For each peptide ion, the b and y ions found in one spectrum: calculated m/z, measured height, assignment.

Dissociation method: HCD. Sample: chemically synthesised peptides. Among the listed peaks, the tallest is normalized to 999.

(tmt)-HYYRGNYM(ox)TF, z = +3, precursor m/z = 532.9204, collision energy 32
(166.086 300) <y1>
(267.134 180) <y2>
(367.229 70) <b1>
(425.232 10) <b4^2>
(510.764 470) <b6^2>
(530.292 60) <b2>
(592.296 999) <b7^2>
(665.814 599) <b8^2>
(693.356 50) <b3>
(716.337 110) <b9^2>
(1020.521 30) <b6>
(1183.585 30) <b7>

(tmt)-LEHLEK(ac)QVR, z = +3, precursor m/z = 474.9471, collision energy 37
(175.119 210) <y1>
(274.187 60) <y2>
(305.182 420) <b3^2>
(343.254 170) <b1>
(361.724 60) <b4^2>
(402.246 150) <y3>
(426.245 100) <b5^2>
(472.297 999) <b2>
(476.272 60) <y7^2>
(511.298 60) <b6^2>
(572.352 340) <y4>
(575.327 30) <b7^2>
(609.356 519) <b3>
(701.394 599) <y5>
(722.440 30) <b4>
(814.478 250) <y6>
(851.482 40) <b5>

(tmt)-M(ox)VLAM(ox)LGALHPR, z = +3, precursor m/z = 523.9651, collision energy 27
(272.172 500) <y2>
(325.690 300) <y6^2>
(382.232 200) <y7^2>
(409.231 400) <y3>
(455.750 200) <y8^2>
(476.274 200) <b2>
(522.315 300) <y4>
(589.358 200) <b3>
(593.352 300) <y5>
(649.862 100) <b10^2>
(650.373 999) <y6>
(660.395 500) <b4>
(763.457 300) <y7>
(807.431 300) <b5>